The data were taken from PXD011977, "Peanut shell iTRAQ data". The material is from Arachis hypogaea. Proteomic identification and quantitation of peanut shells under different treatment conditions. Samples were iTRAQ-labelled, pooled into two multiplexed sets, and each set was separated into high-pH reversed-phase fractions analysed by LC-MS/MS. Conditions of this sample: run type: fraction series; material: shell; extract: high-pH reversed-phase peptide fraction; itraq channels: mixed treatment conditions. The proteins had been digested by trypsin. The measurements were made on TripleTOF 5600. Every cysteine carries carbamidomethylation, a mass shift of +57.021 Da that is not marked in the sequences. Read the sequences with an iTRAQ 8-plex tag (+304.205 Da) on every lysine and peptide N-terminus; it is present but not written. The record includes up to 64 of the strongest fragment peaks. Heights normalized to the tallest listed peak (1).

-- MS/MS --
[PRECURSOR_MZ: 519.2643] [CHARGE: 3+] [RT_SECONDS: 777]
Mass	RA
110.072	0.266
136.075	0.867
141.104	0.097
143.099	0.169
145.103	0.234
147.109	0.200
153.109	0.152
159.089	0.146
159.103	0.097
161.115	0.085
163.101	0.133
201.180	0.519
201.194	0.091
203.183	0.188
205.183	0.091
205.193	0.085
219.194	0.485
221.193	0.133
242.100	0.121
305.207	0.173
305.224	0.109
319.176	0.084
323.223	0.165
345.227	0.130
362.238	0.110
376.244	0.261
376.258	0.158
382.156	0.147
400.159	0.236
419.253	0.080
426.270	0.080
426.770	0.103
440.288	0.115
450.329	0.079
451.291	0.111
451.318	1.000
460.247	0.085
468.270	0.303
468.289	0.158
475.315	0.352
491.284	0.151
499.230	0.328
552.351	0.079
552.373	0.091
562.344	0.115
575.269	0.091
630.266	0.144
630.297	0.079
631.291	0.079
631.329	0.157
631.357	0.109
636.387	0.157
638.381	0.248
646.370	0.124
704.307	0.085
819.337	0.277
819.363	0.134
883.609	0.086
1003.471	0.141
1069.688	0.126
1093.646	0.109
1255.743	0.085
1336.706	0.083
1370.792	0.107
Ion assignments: 345.23 y3, 460.25 y4, 575.27 y5, 704.31 y6, 819.34 y7, 376.24 b1, 475.32 b2, 638.38 b3, 136.08 Y immonium, 305.21 whole tag
Peptide matches:
1. AVYVDEDDVAR [99%]
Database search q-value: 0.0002
From protein: NmrA-like domain-containing protein (Ahy_Scaffold1g107357, A0A444WVF7)
Residues: 221-231
Species: Arachis hypogaea
Measured neutral mass: 1554.771 Da